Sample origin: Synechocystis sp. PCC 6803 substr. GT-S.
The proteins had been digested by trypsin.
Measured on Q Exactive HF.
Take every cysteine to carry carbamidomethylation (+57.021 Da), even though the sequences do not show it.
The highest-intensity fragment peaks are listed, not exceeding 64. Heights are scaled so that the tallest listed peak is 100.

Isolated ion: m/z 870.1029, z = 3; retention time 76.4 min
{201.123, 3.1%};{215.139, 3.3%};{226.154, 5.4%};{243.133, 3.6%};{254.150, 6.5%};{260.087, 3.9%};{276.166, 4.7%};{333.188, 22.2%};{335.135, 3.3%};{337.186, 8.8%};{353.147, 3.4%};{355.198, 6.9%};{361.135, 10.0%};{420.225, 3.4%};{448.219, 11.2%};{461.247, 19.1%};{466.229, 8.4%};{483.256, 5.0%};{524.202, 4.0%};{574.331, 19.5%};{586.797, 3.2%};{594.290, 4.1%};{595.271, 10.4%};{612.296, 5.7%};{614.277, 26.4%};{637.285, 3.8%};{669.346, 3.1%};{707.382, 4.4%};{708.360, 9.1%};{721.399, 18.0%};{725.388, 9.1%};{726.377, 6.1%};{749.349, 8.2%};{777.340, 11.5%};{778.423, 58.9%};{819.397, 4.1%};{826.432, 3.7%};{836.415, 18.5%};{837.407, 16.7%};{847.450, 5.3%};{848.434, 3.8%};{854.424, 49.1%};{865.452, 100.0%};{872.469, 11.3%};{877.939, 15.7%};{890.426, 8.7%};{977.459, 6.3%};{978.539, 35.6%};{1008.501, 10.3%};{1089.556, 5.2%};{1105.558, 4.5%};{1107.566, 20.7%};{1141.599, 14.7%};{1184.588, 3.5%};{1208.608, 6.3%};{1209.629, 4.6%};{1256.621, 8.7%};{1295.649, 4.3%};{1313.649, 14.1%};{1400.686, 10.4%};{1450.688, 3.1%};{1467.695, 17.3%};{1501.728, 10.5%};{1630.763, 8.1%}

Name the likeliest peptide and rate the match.
- QGPSLELEPGVTSGDYLSGFLQGTR (confident, 99%)

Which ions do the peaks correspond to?
ion	m/z
int SL	201.123
int LE-CO	215.139
int LE	243.133
int PGV	254.150
int SGD	260.087
y2	276.166
y3	333.188
b4-NH3	353.147
int GPSL	355.198
int TSGD	361.135
y4	461.247
b5-NH3	466.229
b5	483.256
y5	574.331
b6-H2O	594.290
b6-NH3	595.271
b6	612.296
int PSLELE	669.346
b7-NH3	708.360
y6	721.399
b7	725.388
y7	778.423
a8	826.432
b8-H2O	836.415
b8-NH3	837.407
y8-H2O	847.450
y8-NH3	848.434
b8	854.424
y8	865.452
y17 2+	877.939
y9	978.539
b10	1008.501
b11-H2O	1089.556
b11	1107.566
y10	1141.599
b12	1208.608
y11	1256.621
b13	1295.649
y12	1313.649
y13	1400.686
b15	1467.695
y14	1501.728
b16	1630.763

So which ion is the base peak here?
m/z 865.452 is labelled y8, which refers to the last 8 residues (SGFLQGTR), charge 1+.